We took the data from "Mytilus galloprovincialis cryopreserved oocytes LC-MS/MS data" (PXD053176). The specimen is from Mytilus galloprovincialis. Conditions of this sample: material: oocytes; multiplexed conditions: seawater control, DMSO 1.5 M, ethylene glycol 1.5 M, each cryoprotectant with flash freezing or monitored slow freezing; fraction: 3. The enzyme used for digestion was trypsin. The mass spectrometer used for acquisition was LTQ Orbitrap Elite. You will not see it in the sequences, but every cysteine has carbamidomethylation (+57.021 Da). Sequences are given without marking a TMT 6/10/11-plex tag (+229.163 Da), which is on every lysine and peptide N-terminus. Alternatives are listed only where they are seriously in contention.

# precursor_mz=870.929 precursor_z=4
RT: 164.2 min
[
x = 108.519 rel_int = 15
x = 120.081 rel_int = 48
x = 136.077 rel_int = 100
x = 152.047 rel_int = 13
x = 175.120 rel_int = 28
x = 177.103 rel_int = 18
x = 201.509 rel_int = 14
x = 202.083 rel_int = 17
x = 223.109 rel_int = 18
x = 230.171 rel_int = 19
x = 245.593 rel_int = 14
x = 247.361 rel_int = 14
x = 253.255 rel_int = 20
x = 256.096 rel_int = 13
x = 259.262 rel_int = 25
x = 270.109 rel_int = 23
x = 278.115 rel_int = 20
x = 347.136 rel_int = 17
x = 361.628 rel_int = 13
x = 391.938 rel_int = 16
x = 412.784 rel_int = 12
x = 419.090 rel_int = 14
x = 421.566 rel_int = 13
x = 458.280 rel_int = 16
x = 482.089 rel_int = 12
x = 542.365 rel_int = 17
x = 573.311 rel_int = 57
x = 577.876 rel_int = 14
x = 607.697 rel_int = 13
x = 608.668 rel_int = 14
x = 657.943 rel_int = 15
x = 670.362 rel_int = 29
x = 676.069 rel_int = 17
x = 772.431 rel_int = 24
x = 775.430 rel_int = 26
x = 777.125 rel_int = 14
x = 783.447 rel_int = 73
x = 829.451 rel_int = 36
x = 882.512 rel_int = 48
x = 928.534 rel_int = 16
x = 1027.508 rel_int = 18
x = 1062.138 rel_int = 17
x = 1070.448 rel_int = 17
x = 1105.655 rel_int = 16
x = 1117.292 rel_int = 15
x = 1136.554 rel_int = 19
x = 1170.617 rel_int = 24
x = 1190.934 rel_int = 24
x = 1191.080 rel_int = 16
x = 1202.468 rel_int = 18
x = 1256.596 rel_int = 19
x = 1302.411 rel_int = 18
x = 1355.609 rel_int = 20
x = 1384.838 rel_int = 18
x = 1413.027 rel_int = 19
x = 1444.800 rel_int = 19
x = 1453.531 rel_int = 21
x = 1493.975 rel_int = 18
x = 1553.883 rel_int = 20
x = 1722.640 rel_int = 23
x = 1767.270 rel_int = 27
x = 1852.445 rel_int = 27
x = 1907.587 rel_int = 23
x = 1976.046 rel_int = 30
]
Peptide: EVDPLVYNMSAEDPGDVSYNQVGGLGEQIR - 90%
Modifications: only the fixed ones; Molecular formula: C147[13C]4H235N38[15N]O53S; Calculated monoisotopic mass: 3479.6718 Da; Intensity explained: 35%; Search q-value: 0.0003; Observed mass: 3479.687 Da; Residues whose order the peaks leave open: E1-V2, Y7-Y19, N20-Q21, G24-I29
Annotation: 136.077 -> immonium Y, 175.120 -> y1, 230.171 -> cleaved tag, 270.109 -> DPG internal, 458.280 -> b2, 573.311 -> b3, 670.362 -> b4, 772.431 -> y7, 783.447 -> b5, 829.451 -> y8, 882.512 -> b6, 928.534 -> y9, 1170.617 -> y11